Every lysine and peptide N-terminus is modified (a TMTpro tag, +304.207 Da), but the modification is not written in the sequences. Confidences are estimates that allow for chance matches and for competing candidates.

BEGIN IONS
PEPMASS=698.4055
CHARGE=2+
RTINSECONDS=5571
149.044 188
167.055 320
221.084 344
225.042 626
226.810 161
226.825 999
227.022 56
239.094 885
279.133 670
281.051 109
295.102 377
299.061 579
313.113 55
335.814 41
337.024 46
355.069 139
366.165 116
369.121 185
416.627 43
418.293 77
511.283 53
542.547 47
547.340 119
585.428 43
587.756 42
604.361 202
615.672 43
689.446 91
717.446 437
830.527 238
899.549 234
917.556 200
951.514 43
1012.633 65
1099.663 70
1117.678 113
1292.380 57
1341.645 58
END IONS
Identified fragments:
279.133,y2 +PY
366.165,y3 +S
418.293,b1 +L
547.340,b2 +E
604.361,b3 +G
717.446,b4 +L
830.527,b5 +L
917.556,b6 +S
1117.678,b8 +LS
899.549,b6-H2O
1012.633,b7-H2O
1099.663,b8-H2O
689.446,a4
Top hit: LEGLLSLSPY
Probability correct: 99%
Other contenders: none close
Modifications: only the fixed ones; Elemental formula: C59[13C]7H107N11[15N]2O19; Precursor mass error: -1.2 ppm; Protein's organism: Bdellovibrio bacteriovorus; Peptide ends: one end was not made by the enzyme; Order not fixed by the main ion series: P9-Y10

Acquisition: Protease for the digest: trypsin. Run on Orbitrap Fusion Lumos.